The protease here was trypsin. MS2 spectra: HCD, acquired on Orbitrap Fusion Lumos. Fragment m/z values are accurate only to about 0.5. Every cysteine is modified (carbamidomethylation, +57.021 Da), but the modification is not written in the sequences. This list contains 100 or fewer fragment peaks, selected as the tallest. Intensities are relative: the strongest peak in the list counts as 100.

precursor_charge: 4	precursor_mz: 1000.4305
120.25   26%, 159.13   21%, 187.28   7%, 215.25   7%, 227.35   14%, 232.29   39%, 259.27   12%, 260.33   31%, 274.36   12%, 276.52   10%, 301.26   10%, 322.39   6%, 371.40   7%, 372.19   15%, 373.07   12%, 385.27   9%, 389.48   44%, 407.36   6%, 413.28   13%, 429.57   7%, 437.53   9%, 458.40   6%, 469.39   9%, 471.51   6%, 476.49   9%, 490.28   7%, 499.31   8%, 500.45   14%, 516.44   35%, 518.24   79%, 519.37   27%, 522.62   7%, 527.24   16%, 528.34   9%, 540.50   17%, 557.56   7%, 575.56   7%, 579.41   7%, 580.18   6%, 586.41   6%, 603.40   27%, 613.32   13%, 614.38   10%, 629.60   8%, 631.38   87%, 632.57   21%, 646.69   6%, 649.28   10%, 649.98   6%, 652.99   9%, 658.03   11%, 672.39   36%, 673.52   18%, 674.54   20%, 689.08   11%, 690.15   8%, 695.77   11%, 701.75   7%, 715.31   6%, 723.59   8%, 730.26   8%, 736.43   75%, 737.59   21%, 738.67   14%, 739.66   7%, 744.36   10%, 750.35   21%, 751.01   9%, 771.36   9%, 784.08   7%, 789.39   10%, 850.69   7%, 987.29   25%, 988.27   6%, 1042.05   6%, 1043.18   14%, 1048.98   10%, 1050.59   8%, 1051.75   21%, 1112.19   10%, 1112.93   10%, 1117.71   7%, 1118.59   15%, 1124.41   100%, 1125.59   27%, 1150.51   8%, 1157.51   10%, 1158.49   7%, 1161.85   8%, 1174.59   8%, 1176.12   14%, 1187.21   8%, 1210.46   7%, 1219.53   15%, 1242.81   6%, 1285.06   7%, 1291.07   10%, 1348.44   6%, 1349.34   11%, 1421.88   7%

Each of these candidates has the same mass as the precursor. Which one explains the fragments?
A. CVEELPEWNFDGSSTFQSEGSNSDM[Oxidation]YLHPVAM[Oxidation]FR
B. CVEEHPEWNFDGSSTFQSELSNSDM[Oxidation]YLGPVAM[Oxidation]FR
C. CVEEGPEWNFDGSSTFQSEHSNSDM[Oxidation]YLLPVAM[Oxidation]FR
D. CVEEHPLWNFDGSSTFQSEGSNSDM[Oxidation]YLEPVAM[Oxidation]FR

A

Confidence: 0.99
Fragment annotation:
m/z 120.25: imm(F)
m/z 159.13: imm(W)
m/z 232.29: a2
m/z 260.33: b2
m/z 322.39: y2
m/z 371.40: b3-H2O
m/z 389.48: b3
m/z 437.53: y7^2+
m/z 469.39: y3
m/z 518.24: b4
m/z 519.37: b4 iso1
m/z 540.50: y4
m/z 575.56: y9^2+
m/z 603.40: a5
m/z 613.32: b5-H2O
m/z 631.38: b5
m/z 632.57: b5 iso1
m/z 736.43: y6
m/z 737.59: y6 iso1
m/z 850.69: y14^2+
m/z 987.29: y17^2+
m/z 1124.41: y19^2+
m/z 1157.51: b9
m/z 1158.49: b9 iso1
m/z 1348.44: y24^2+
m/z 1421.88: y25^2+